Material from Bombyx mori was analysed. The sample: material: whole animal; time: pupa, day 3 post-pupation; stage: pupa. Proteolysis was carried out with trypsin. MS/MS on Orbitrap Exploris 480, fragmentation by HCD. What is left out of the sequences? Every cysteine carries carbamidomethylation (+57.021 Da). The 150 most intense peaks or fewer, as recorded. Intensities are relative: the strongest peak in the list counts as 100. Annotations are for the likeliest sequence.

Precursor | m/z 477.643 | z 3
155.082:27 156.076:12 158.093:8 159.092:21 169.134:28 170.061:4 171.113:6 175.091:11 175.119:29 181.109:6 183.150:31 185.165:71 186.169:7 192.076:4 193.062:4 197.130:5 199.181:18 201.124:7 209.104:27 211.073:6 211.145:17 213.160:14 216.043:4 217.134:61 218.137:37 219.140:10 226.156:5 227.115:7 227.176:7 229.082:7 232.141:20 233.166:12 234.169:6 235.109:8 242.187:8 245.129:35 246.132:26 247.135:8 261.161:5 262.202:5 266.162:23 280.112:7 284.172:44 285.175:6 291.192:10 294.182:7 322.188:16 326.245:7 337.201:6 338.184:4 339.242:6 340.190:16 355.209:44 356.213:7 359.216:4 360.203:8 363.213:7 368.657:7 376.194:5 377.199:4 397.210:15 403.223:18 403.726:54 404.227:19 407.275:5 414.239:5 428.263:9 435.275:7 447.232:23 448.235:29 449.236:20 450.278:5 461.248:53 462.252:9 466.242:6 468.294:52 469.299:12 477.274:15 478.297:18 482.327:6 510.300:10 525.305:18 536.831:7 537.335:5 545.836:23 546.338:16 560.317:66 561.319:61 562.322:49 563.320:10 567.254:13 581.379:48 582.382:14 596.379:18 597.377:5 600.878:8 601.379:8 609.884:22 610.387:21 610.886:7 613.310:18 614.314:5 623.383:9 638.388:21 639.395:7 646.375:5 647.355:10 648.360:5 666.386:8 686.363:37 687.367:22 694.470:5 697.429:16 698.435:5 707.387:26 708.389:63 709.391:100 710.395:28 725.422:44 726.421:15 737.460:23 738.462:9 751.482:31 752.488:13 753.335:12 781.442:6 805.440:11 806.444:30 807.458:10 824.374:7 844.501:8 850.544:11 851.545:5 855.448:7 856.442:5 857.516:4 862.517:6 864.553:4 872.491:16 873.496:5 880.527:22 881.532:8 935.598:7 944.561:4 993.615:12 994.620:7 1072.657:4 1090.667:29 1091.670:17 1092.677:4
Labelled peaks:
m/z 185.165: a2+
m/z 186.169: a2+ isotope
m/z 211.145: b4-NH3++
m/z 213.160: b2+
m/z 266.162: y2-H2O+
m/z 284.172: y2+
m/z 285.175: y2+ isotope
m/z 291.192: y5++
m/z 322.188: internal IAH
m/z 337.201: y3-H2O+
m/z 338.184: y3-NH3+
m/z 339.242: internal IKP
m/z 340.190: internal PLE
m/z 355.209: y3+
m/z 356.213: y3+ isotope
m/z 397.210: internal PLEG
m/z 435.275: internal LIAH
m/z 468.294: y4+
m/z 469.299: y4+ isotope
m/z 536.831: y10-H2O++
m/z 537.335: y10-H2O++ isotope
m/z 545.836: y10++
m/z 546.338: y10++ isotope
m/z 581.379: y5+
m/z 582.382: y5+ isotope
m/z 600.878: y11-H2O++
m/z 601.379: y11-NH3++
m/z 609.884: y11++
m/z 610.387: y11++ isotope
m/z 610.886: y11++ 2nd isotope
m/z 623.383: internal PLEGLL
m/z 694.470: y6+
m/z 737.460: b7+
m/z 738.462: b7+ isotope
m/z 751.482: y7+
m/z 752.488: y7+ isotope
m/z 850.544: b8+
m/z 851.545: b8+ isotope
m/z 862.517: y8-H2O+
m/z 880.527: y8+
m/z 881.532: y8+ isotope
m/z 993.615: y9+
m/z 994.620: y9+ isotope
m/z 1072.657: y10-H2O+
m/z 1090.667: y10+
m/z 1091.670: y10+ isotope
m/z 1092.677: y10+ 2nd isotope
ID: VIKPLEGLLIAHK (high, 99%)
Modifications: none
Calculated mass: 1429.9021 Da
Matched intensity: 31%
Bonds covered: 10 of 12
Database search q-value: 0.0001
Precursor neutral mass: 1429.907 Da
Stretches of unproven order: V1-I2, H12-K13
Looks chimeric with: FPFLANSR/2 at m/z 476.26, with y1+ 175.119, b2+ 245.129, y3+ 376.194, y4+ 447.232, y5+ 560.317, y6+ 707.387